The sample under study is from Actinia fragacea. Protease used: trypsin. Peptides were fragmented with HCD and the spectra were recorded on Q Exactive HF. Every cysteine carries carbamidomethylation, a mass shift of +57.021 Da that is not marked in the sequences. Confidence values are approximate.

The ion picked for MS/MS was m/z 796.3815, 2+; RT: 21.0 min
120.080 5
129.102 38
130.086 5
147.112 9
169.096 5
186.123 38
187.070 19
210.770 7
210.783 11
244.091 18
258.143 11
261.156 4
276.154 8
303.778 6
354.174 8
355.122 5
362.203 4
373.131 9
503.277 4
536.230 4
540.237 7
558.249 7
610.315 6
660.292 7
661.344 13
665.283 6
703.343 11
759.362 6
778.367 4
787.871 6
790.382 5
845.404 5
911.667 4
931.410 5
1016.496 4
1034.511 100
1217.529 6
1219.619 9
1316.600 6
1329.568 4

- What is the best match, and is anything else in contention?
  GEGEGKPFEGTQVEK (prob. 99%)

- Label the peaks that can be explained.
  1034.511: y_9; 129.102: y_1-H2O; 186.123: int. GK; 187.070: b_2; 244.091: b_3; 661.344: y_6; 703.343: y_13++; 258.143: y_2-H2O; 147.112: y_1; 1219.619: y_11; 373.131: b_4; 276.154: y_2; 558.249: b_6; 660.292: int. PFEGTQ; 540.237: b_6-H2O; 1217.529: b_12; 610.315: y_11++; 759.362: y_14-NH3++; 787.871: prec-NH3++; 1316.600: b_13; 120.080: Imm-F; 130.086: y_1-NH3; 355.122: b_4-H2O; 931.410: b_9; 790.382: y_7; 536.230: b_11-H2O++; 1016.496: y_9-H2O; 503.277: y_4

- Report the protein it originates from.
  GFP-like non-fluorescent chromoprotein FP595 (LOC116302120, A0A6P8ILA5, Actinia tenebrosa), residues 28 to 42 (not unique: other genes encoding it, 2).

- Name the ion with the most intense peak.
  m/z 1034.511 represents y_9, namely the last 9 residues (PFEGTQVEK), charge 1+.

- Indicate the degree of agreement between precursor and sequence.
  Error -2.6 ppm vs. calculated m/z 796.3836.

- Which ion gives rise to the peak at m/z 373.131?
  m/z 373.131 = b_4; the first 4 residues (GEGE), charge 1+.